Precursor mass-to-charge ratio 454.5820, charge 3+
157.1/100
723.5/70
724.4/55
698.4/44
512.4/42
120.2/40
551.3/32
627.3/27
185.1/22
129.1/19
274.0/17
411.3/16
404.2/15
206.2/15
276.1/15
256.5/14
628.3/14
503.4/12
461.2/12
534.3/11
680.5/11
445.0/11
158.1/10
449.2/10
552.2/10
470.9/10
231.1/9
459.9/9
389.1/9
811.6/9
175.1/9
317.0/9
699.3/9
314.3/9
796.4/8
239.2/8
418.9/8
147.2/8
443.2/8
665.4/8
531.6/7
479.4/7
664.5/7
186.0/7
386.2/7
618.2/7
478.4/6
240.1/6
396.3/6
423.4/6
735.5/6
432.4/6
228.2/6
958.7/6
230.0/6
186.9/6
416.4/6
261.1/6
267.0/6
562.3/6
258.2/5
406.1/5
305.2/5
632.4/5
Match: KGAFFLADTHVR [confident]
Modifications: none
Formula: C63H96N18O16
Calculated monoisotopic mass: 1360.7252 Da
Mass error: -0.7 ppm
Explained intensity: 51%
Backbone bonds with an ion: 8 of 11
Neutral mass: 1360.724 Da
Residues whose order the peaks leave open: K1-A3, H10-V11
Peaks accounted for:
157.1/100 (y1-H2O)
723.5/70 (n/a)
724.4/55 (n/a)
698.4/44 (y6)
512.4/42 (y4)
120.2/40 (imm F)
551.3/32 (b5)
627.3/27 (y5)
185.1/22 (n/a)
129.1/19 (b3++)
274.0/17 (n/a)
411.3/16 (y3)
404.2/15 (b4)
206.2/15 (y3++)
276.1/15 (b5++)
256.5/14 (n/a)
628.3/14 (y5 isotope)
503.4/12 (n/a)
461.2/12 (n/a)
534.3/11 (b5-NH3)
680.5/11 (n/a)
445.0/11 (n/a)
158.1/10 (n/a)
449.2/10 (n/a)
552.2/10 (b5 isotope)
470.9/10 (y8-H2O++)
231.1/9 (n/a)
459.9/9 (n/a)
389.1/9 (n/a)
811.6/9 (y7)
175.1/9 (y1)
317.0/9 (n/a)
699.3/9 (y6 isotope)
314.3/9 (y5++ or y8-H2O+++)
796.4/8 (n/a)
239.2/8 (b3-H2O)
418.9/8 (n/a)
147.2/8 (n/a)
443.2/8 (n/a)
665.4/8 (n/a)
531.6/7 (n/a)
479.4/7 (n/a)
664.5/7 (b6)
186.0/7 (n/a)
386.2/7 (b4-H2O)
618.2/7 (n/a)
478.4/6 (n/a)
240.1/6 (n/a)
396.3/6 (n/a)
423.4/6 (n/a)
735.5/6 (b7)
432.4/6 (n/a)
228.2/6 (n/a)
958.7/6 (n/a)
230.0/6 (n/a)
186.9/6 (n/a)
416.4/6 (n/a)
261.1/6 (n/a)
267.0/6 (n/a)
562.3/6 (n/a)
258.2/5 (n/a)
406.1/5 (n/a)
305.2/5 (n/a)
632.4/5 (n/a)

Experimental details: The origin of the sample is Methylorubrum extorquens PA1. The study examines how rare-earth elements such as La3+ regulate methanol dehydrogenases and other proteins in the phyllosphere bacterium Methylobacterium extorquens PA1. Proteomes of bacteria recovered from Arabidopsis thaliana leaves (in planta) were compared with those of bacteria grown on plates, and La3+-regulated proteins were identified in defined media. Conditions of this sample: strain: PA1; material: bacterial cells. The enzyme used for digestion was trypsin. Instrument: Orbitrap Fusion (fragmentation by HCD). Fragment m/z values are accurate only to about 0.5.